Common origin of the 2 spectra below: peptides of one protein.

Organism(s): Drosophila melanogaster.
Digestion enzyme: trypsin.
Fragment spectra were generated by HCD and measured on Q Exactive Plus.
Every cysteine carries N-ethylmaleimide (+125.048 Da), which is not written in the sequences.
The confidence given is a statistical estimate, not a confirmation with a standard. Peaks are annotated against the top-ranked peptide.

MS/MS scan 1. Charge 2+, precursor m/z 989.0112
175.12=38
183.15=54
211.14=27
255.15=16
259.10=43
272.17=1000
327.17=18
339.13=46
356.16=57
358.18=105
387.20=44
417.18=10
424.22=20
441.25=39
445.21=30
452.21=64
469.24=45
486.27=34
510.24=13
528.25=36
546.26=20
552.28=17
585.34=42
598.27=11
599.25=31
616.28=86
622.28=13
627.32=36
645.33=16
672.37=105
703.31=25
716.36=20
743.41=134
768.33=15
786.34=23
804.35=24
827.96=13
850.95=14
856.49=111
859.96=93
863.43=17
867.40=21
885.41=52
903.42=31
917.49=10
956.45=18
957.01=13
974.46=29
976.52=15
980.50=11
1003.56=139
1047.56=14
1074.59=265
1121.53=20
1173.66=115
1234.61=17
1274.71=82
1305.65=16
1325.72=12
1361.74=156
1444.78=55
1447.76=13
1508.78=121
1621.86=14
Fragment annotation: 175.12: y1; 183.15: internal PI-CO; 211.14: internal PI; 255.15: y2-NH3; 259.10: b3; 272.17: y2; 339.13: b4-NH3; 356.16: b4; 358.18: internal PIM[+15.9949]; 387.20: y3; 441.25: a5; 445.21: internal PIM[+15.9949]S; 452.21: b5-NH3; 469.24: b5; 486.27: y4; 546.26: internal PIM[+15.9949]ST; 552.28: b6-CH4SO; 585.34: y5; 598.27: b6-H2O; 599.25: b6-NH3; 616.28: b6; 645.33: internal PIM[+15.9949]STV; 672.37: y6; 703.31: b7; 743.41: y7; 786.34: b8-H2O; 804.35: b8; 827.96: y16-CH4SO++; 850.95: y16-H2O++; 856.49: y8; 859.96: y16++; 885.41: b9-H2O; 903.42: b9; 956.45: b10-H2O; 957.01: p-CH4SO++; 974.46: b10; 980.50: p-NH3++; 1003.56: y9; 1074.59: y10; 1121.53: b11; 1173.66: y11; 1234.61: b12; 1274.71: y12; 1305.65: b13; 1361.74: y13; 1444.78: y14-CH4SO; 1508.78: y14; 1621.86: y15
Best match: SGNPIM[+15.9949]STVAFLASVVDPR, probability 0.99

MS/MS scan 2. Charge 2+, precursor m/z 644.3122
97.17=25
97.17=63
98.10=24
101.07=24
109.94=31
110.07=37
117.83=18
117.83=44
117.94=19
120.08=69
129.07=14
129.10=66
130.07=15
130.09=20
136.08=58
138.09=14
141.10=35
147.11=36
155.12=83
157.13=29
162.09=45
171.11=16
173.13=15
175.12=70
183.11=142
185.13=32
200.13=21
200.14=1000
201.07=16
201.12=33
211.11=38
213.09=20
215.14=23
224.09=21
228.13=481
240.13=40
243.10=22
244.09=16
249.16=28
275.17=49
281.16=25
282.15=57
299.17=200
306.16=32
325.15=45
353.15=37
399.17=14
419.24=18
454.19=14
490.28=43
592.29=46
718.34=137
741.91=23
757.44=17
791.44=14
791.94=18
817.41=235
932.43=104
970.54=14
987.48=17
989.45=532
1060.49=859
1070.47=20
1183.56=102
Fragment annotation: 101.07: internal AG-CO; 129.07: internal AG; 157.13: internal LA-CO; 175.12: y1; 185.13: internal LA; 200.14: a2; 211.11: b2-NH3; 228.13: b2; 244.09: internal AGD; 281.16: b3-H2O; 282.15: b3-NH3; 299.17: b3; 306.16: y2; 399.17: internal VCA; 419.24: y3; 454.19: b5-NH3; 490.28: y4; 718.34: y5; 817.41: y6; 932.43: y7; 989.45: y8; 1060.49: y9
Best match: NLAGDVCAIMR, probability 0.99

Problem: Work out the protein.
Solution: Brahma associated protein 155 kDa (mor, Q9VF03).

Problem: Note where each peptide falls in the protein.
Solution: NLAGDVCAIMR (515-525), SGNPIMSTVAFLASVVDPR (723-741).

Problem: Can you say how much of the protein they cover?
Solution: The covered part amounts to 30 of 1209 residues (2%).